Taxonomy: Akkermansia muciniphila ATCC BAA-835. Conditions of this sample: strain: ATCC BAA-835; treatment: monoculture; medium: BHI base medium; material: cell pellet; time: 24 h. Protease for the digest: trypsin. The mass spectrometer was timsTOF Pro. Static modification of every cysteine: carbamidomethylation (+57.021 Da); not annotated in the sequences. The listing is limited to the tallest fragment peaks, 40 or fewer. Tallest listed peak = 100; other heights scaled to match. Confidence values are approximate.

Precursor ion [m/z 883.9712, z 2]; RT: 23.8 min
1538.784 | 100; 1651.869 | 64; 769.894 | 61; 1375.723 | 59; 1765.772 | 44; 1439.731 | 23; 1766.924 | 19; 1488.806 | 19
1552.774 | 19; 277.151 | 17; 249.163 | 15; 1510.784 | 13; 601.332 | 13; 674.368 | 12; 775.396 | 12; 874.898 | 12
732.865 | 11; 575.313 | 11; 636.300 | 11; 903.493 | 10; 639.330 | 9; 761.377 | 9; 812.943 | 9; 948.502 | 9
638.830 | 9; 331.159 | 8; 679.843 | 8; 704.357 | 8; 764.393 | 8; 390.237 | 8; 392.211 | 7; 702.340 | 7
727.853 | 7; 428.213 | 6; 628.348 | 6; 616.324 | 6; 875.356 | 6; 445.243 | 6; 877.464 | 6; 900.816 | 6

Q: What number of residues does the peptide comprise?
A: Residues: 15.

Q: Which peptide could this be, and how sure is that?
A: YLLGQEAKPEFVYLP - 99%

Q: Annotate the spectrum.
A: 392.211 (y3), 277.151 (b2), 390.237 (b3), 575.313 (b5), 704.357 (b6), 775.396 (b7), 903.493 (b8), 638.830 (b11^2), 1375.723 (b12), 1538.784 (b13), 769.894 (b13^2), 1651.869 (b14), 679.843 (b12-17^2), 761.377 (b13-17^2), 1510.784 (a13), 1766.924 (parent), 428.213 (int LGQE), 636.300 (int PEFVY), 639.330 (b11^2 isotope)

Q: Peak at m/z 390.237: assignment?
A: At m/z 390.237 the ion is b3, which denotes the first 3 residues (YLL), charge 1+.